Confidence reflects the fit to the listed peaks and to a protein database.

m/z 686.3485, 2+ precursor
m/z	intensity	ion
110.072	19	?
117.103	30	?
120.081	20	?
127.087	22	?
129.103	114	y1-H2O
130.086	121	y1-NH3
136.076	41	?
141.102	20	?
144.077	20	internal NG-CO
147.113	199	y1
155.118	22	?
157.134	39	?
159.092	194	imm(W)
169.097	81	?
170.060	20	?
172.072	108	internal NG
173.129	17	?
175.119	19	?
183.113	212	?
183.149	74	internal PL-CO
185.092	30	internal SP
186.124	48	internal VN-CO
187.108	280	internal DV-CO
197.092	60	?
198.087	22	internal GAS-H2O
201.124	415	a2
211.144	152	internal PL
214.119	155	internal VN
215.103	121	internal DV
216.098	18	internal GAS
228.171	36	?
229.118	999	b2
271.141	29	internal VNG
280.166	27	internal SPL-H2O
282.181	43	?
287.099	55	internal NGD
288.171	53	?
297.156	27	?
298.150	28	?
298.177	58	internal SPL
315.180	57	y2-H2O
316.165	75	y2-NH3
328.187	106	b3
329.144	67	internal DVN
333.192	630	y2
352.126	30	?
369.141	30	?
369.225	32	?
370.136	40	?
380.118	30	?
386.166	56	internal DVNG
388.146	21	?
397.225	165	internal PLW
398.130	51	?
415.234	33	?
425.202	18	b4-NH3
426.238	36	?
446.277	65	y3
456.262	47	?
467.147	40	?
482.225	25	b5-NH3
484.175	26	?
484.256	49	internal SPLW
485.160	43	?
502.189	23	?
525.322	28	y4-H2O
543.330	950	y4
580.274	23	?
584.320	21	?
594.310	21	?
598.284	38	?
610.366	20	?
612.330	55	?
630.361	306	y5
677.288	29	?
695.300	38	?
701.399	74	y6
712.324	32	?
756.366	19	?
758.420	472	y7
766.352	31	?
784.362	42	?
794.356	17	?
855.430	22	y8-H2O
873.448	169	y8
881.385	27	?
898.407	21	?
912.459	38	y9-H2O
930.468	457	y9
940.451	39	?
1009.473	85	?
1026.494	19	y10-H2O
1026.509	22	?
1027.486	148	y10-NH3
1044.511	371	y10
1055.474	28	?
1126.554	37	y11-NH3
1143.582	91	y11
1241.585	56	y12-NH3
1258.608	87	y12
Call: IDVNGDGASPLWK [very high]
PTMs: none
Chemical formula: C61H94N16O20
Matched intensity: 81%
Neutral mass: 1370.682 Da
Order taken from the database: none

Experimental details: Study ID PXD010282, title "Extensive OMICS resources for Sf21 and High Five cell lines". Species in the dataset: Spodoptera frugiperda and Trichoplusia ni. Recorded for this sample: strain: Sf21; material: cells; extract: tryptic peptides, high pH reversed-phase prefractionated; method: MaxQuant Andromeda peak list, HCD FTMS. Digestion protease: trypsin. Fragment m/z values are singly charged equivalents where a charge could be assigned, and as recorded otherwise.